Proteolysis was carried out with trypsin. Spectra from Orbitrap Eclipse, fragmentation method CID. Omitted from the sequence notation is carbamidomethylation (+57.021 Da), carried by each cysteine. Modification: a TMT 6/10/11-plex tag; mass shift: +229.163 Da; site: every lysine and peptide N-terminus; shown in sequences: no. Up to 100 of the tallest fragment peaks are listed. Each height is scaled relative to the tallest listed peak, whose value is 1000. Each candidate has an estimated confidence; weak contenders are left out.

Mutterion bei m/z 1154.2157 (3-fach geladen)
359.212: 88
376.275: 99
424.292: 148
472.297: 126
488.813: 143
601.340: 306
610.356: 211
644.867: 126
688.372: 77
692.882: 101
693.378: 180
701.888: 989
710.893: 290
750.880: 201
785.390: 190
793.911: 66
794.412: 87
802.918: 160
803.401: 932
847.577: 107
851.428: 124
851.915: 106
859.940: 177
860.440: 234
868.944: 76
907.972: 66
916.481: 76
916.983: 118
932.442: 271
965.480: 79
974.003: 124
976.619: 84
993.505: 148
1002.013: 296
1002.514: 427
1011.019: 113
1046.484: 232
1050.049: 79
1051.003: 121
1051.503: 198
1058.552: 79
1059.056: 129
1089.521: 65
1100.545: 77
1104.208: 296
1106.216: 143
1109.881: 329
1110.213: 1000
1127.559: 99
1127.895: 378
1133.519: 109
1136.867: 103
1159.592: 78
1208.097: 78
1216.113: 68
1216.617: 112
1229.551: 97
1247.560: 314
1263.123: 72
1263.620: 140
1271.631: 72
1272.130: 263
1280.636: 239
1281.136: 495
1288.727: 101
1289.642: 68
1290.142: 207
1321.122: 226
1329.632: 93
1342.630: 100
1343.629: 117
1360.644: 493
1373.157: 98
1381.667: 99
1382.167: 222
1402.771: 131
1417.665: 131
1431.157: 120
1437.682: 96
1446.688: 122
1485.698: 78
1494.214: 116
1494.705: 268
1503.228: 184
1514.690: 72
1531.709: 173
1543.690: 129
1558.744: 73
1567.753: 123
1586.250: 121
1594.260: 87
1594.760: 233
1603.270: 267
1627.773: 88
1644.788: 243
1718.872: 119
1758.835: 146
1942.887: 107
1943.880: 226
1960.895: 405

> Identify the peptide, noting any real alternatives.
EIESDENSNIGNINSDNS(ph)NEENKK
Probability correct: 99%
Next best: n/a

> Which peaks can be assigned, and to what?
376.275 = y1; 847.577 = y3; 424.292 = y3^2+; 976.619 = y4; 488.813 = y4^2+; 610.356 = y6^2+; 750.880 = y8^2+; 1051.003 = y14^2+; 1329.632 = y19^2+; 359.212 = b1; 472.297 = b2; 601.340 = b3; 688.372 = b4; 803.401 = b5; 932.442 = b6; 1046.484 = b7; 1133.519 = b8; 1247.560 = b9; 1360.644 = b10; 1417.665 = b11; 1531.709 = b12; 1644.788 = b13; 1758.835 = b14; 1960.895 = b16; 1288.727 = y7-98; 644.867 = y7-98^2+; 1402.771 = y8-98; 701.888 = y8-98^2+; 802.918 = y10-98^2+; 1718.872 = y11-98; 859.940 = y11-98^2+; 916.481 = y12-98^2+; 1002.013 = y14-98^2+; 1058.552 = y15-98^2+; 1216.113 = y18-98^2+; 1280.636 = y19-98^2+; 1321.122 = y19-17^2+; 1381.667 = y21-98^2+; 785.390 = b5-18; 1229.551 = b9-18; 1342.630 = b10-18; 1343.629 = b10-17; 1514.690 = b12-17; 1627.773 = b13-17; 1942.887 = b16-18; 1943.880 = b16-17; 860.440 = y11-98^2+ M+1; 916.983 = y12-98^2+ M+1; 1002.514 = y14-98^2+ M+1; 1051.503 = y14^2+ M+1; 1059.056 = y15-98^2+ M+1; 1216.617 = y18-98^2+ M+1; 1281.136 = y19-98^2+ M+1; 1382.167 = y21-98^2+ M+1